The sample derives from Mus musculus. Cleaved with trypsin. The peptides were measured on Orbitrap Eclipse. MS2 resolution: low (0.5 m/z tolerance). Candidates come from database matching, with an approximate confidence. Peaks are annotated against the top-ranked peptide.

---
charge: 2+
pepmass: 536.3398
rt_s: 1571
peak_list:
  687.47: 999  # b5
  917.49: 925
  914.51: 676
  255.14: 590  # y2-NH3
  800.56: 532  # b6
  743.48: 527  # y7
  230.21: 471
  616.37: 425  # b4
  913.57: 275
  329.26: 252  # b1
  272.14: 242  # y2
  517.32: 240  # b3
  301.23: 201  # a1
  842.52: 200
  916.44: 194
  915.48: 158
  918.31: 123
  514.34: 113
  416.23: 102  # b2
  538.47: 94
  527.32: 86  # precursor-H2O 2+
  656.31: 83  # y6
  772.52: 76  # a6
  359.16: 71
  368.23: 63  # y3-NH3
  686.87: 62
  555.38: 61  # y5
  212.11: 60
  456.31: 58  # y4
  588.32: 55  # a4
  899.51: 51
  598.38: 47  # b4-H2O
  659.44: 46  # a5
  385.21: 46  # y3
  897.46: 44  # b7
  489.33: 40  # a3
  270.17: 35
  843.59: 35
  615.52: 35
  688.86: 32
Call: (+229.16)-VSTVALPR (confidence 0.99)
PTMs: a TMT 6/10/11-plex tag on the N-terminus; Formula: C45[13C]4H87N12[15N]O13; Theoretical neutral mass: 1070.6651 Da; Precursor mass error: -0.0 ppm; Share of listed intensity explained: 57%; Cleavages seen: 7 of 7; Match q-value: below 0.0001; Species: Mus musculus; Neutral mass: 1070.665 Da; Residues the ladder does not order: none